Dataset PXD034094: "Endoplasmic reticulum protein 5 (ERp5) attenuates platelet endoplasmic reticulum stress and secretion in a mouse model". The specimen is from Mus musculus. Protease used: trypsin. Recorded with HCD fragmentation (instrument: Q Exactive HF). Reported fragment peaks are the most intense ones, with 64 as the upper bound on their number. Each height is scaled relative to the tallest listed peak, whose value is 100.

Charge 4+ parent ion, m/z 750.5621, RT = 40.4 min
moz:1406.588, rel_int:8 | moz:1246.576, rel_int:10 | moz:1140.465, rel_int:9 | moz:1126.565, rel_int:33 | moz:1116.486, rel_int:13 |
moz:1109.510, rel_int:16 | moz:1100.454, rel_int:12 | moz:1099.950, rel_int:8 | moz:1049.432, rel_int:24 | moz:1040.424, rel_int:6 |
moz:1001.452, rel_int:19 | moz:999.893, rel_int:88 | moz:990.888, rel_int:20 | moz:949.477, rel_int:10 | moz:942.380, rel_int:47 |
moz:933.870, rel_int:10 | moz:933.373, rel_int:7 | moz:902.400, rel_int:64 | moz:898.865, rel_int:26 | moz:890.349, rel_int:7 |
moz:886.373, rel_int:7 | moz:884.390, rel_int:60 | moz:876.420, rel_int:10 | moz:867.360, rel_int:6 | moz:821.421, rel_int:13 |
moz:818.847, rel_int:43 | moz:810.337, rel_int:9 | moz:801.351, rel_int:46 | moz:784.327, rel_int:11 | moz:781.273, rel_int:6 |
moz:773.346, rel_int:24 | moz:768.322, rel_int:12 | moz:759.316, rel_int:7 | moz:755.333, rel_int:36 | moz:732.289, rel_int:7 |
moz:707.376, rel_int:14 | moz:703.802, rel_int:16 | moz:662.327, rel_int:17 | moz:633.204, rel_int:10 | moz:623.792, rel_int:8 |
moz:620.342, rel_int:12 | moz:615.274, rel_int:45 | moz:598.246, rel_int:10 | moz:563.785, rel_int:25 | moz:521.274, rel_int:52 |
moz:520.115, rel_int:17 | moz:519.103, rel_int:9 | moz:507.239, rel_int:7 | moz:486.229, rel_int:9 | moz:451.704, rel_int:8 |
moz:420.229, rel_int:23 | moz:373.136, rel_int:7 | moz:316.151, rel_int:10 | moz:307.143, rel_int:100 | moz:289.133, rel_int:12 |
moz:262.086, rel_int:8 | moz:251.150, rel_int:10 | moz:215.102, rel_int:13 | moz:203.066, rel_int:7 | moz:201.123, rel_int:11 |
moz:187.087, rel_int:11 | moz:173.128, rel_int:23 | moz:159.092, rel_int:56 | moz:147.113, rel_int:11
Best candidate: KNNEEWTVDSC(+57.02)TEC(+57.02)HC(+57.02)QNSVTIC(+57.02)K (0.99)
Share of listed intensity explained: 80%
Organism: Mus musculus
Measured neutral mass: 2998.219 Da
Residues the ladder does not order: K1-E4
Fragment ions: 147.113 (y1), 307.143 (y2), 420.229 (y3), 521.274 (y4), 620.342 (y5), 707.376 (y6), 821.421 (y7), 949.477 (y8), 1109.510 (y9), 1246.576 (y10), 623.792 (y10²⁺), 1406.588 (y11), 703.802 (y11²⁺), 768.322 (y12²⁺), 818.847 (y13²⁺), 898.865 (y14²⁺), 942.380 (y15²⁺), 999.893 (y16²⁺), 1049.432 (y17²⁺), 1099.950 (y18²⁺), 486.229 (b4), 615.274 (b5), 801.351 (b6), 902.400 (b7), 451.704 (b7²⁺), 1116.486 (b9), 289.133 (y2-H2O), 759.316 (y12-H2O²⁺), 810.337 (y13-NH3²⁺), 890.349 (y14-NH3²⁺), 933.373 (y15-H2O²⁺), 933.870 (y15-NH3²⁺), 990.888 (y16-H2O²⁺), 1040.424 (y17-H2O²⁺), 598.246 (b5-NH3), 784.327 (b6-NH3), 884.390 (b7-H2O), 173.128 (int. TV-CO), 201.123 (int. TV), 203.066 (int. DS), 215.102 (int. VD), 262.086 (int. C(+57.02)T), 316.151 (int. TVD), 373.136 (int. NEE), 159.092 (Imm-W), 1100.454 (y18²⁺ M+1)